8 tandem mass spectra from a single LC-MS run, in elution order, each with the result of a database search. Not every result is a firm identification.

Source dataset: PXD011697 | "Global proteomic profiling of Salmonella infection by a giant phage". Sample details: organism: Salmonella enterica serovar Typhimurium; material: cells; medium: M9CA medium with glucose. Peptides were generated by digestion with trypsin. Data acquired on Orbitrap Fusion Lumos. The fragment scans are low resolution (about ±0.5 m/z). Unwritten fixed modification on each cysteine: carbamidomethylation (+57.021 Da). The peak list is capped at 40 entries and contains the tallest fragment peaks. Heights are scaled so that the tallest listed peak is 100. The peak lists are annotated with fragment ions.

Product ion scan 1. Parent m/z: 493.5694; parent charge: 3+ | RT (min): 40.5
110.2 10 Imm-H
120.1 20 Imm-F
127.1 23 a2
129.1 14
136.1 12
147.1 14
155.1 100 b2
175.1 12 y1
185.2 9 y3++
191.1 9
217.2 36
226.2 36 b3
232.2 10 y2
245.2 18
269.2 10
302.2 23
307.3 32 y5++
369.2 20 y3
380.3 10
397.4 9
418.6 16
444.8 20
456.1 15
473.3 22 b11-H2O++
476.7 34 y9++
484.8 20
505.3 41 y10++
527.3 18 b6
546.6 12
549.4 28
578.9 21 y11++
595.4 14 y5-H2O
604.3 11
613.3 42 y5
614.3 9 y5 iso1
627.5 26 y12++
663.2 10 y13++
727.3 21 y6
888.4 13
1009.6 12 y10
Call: [Delta:H(2)C(2)]-AGAPFGPGANPM[Oxidation]HGR
Est. probability: 85%
Precursor error: -1.4 ppm
Bond coverage: 10 of 14
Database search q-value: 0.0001
Neutral mass: 1477.686 Da
Order taken from the database: A1-G2, P7-A9, P11-M12

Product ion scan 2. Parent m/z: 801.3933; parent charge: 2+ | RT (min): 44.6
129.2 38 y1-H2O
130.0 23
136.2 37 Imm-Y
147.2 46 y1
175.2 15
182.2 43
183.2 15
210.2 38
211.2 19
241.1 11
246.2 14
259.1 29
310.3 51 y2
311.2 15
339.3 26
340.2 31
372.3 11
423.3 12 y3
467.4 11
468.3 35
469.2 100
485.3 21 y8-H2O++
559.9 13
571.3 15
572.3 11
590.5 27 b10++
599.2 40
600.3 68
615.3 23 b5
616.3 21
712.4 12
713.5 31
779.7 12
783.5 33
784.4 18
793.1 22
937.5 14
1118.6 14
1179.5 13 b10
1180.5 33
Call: TLREN[Deamidated]GTYNEIYK
Est. probability: 85%
Formula: C70H108N18O25
Precursor error: -0.8 ppm
Bond coverage: 4 of 12
Neutral mass: 1600.772 Da
Order taken from the database: T1-N5, G6-E10

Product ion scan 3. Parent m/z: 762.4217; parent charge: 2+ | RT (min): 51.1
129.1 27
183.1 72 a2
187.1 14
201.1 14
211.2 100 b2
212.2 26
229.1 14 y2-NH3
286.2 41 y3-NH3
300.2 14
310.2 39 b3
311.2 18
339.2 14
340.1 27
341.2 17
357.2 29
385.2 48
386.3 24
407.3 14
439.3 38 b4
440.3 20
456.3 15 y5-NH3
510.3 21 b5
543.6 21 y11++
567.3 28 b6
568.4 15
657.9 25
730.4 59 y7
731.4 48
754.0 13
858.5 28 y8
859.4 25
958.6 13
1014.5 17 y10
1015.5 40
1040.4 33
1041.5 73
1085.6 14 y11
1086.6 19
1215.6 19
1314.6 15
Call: [Delta:H(2)C(2)]-ALVEAGVKPCGLGAR
Est. probability: 90%
Precursor error: -0.1 ppm
Bond coverage: 7 of 14
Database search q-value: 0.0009
Neutral mass: 1522.829 Da
Order taken from the database: A1-L2, P9-R15

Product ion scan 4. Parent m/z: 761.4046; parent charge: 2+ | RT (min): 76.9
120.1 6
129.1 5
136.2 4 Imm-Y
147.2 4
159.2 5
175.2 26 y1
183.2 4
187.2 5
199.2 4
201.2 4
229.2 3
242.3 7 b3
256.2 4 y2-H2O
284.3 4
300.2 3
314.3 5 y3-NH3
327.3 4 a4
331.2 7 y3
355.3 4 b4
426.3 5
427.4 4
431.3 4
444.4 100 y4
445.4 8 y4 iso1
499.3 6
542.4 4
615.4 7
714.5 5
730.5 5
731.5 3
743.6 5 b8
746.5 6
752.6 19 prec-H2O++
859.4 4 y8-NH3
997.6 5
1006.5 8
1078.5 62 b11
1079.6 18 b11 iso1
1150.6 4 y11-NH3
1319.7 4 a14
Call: SGPLAGYPVVDLGVR and a sodium ion in place of a proton (+21.982 Da), position not fixed by the fragments
Est. probability: 90%
Neutral mass: 1520.795 Da

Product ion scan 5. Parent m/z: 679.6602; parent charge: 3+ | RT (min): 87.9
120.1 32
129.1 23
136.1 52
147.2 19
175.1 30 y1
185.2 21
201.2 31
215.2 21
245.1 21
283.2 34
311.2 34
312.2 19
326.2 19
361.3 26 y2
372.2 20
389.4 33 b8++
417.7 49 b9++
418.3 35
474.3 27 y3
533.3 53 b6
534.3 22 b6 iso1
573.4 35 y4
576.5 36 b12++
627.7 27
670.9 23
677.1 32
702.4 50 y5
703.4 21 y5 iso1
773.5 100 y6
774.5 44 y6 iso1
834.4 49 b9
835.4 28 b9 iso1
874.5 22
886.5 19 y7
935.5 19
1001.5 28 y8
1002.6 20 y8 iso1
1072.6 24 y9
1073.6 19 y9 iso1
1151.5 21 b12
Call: [Delta:H(2)C(2)]-SGHPGAPM[Oxidation]GMADIAEVLWR
Est. probability: 60%
Neutral mass: 2035.959 Da

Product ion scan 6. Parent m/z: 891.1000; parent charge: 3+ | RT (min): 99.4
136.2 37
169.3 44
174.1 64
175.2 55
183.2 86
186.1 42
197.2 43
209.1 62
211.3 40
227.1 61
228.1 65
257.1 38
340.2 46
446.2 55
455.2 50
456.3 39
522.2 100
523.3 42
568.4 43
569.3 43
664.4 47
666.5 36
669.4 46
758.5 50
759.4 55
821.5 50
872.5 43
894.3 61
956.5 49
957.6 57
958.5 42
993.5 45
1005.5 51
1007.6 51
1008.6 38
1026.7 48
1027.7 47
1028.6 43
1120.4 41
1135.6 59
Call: no reliable match
Neutral mass: 2670.278 Da

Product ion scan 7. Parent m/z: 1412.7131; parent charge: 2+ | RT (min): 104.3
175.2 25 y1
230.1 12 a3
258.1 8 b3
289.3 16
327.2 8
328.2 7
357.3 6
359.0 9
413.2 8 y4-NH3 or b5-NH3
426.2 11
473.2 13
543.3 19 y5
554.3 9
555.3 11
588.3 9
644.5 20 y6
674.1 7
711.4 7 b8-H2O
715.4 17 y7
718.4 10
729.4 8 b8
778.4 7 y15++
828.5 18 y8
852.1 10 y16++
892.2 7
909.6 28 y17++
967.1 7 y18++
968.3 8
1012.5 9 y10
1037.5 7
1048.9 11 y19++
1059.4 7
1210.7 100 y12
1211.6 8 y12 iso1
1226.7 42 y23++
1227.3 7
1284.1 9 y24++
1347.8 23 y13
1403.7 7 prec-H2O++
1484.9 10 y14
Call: GEAN[Deamidated]GVTVYDDFAHHPTAILATLAALR
Est. probability: 95%
Formula: C126H194N34O40
Precursor error: -2.7 ppm
Bond coverage: 16 of 26
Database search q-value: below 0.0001
Neutral mass: 2823.412 Da
Order taken from the database: G1-A3, G5-V8, P16-T17, A18-I19, L23-L26

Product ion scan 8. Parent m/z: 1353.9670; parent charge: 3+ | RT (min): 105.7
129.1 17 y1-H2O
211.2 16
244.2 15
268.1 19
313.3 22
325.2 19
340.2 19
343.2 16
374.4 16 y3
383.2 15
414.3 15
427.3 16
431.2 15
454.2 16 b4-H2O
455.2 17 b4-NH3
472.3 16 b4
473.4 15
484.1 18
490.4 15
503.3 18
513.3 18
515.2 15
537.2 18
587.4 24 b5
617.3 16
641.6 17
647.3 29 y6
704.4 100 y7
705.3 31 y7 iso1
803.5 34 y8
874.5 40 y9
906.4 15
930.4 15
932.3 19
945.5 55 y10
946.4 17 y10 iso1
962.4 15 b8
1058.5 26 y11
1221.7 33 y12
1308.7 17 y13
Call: EDKVDEM[Oxidation]VTEEANSNTEEGLTQLATSYIAAVGGTDNLK isolated at M+1
Est. probability: 90%
Formula: C168H272N44O70S
Bond coverage: 12 of 37
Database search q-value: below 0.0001
Neutral mass: 4058.879 Da (M+1 peak)
Order taken from the database: E1-V4, E6-V8, T9-T25, G33-D35, N36-K38